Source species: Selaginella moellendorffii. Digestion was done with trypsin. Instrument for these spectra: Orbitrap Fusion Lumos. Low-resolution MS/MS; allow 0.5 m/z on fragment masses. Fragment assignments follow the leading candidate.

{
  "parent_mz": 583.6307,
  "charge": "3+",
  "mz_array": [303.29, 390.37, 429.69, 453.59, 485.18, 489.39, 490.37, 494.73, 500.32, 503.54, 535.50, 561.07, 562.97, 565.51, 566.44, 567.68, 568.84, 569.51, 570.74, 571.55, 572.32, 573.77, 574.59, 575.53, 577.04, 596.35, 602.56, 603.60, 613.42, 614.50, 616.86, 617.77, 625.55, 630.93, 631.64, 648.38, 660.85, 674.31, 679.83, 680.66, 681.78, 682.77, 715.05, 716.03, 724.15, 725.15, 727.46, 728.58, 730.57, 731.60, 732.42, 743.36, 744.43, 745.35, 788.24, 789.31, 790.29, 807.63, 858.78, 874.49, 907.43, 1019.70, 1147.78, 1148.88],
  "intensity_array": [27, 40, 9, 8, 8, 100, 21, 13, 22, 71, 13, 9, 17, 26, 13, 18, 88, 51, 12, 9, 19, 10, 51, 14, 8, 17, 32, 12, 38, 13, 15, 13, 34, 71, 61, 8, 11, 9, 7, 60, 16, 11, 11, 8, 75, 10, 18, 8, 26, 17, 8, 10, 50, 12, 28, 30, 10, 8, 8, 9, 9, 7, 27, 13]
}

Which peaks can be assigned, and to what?
y3 (303.29) | y4 (390.37) | y5 (489.39) | y6 (602.56) | y7 (730.57) | y8 (858.78) | y9++ (503.54) | y10++ (568.84) | y11++ (625.55) | y12++ (660.85) | b5 (500.32) | b6 (613.42) | b7 (744.43) | b9 (1019.70) | b10++ (574.59) | b11++ (630.93) | b12++ (680.66) | b13++ (724.15) | b15++ (788.24) | b6-NH3 (596.35) | b7-NH3 (727.46) | b10-H2O++ (565.51) | b13-H2O++ (715.05) | y5 13C (490.37) | y6 13C (603.60) | b6 13C (614.50) | b7-NH3 13C (728.58) | b7 13C (745.35)

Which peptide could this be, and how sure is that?
AENNALMFQQIVSGAR
ID confidence: high, 99%
Runners-up: none close

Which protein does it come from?
Tyrosinase copper-binding domain-containing protein (SELMODRAFT_185154, D8T3T5), residues 291 to 306.

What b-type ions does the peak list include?
b5, b6, b7, b9, b10, b11, b12, b13 and b15.

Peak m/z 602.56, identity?
The ion y6 accounts for m/z 602.56: the last 6 residues (IVSGAR), charge 1+.

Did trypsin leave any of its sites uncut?
No.